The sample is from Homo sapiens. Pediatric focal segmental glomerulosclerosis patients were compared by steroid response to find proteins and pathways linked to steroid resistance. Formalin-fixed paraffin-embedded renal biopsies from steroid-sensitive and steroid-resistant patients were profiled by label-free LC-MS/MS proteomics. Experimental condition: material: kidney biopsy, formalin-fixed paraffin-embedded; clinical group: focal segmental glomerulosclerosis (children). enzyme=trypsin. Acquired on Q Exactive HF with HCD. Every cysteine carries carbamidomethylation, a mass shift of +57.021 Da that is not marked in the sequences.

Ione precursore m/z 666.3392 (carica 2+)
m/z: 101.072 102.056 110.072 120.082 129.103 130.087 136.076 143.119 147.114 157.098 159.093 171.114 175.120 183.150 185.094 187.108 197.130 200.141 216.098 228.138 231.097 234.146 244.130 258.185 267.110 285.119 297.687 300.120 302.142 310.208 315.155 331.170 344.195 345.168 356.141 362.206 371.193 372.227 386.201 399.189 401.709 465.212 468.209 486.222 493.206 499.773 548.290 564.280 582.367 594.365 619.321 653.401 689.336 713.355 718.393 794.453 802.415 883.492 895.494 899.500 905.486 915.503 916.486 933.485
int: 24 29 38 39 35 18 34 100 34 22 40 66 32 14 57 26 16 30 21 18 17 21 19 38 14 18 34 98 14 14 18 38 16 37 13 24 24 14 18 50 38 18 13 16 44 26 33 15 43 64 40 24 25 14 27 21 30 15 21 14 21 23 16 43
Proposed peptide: (+27.99)-GVDVSQVAWQSK (prob. 90%)
Elemental formula: C58H90N16O20 | Mass error: +9.1 ppm | Source protein: Ketohexokinase (KHK, P50053)
Fragment assignments: y1+ (147.114), y2+ (234.146), y3+ (362.206), y4+ (548.290), y5+ (619.321), y6+ (718.393), y8+ (933.485), b2+ (185.094), b3+ (300.120), b4+ (399.189), b5+ (486.222), b7+ (713.355), y1-H2O+ (129.103), y1-NH3+ (130.087), y3-H2O+ (344.195), b5-H2O+ (468.209), a2+ (157.098), a4+ (371.193), imm(Q) (101.072), imm(W) (159.093)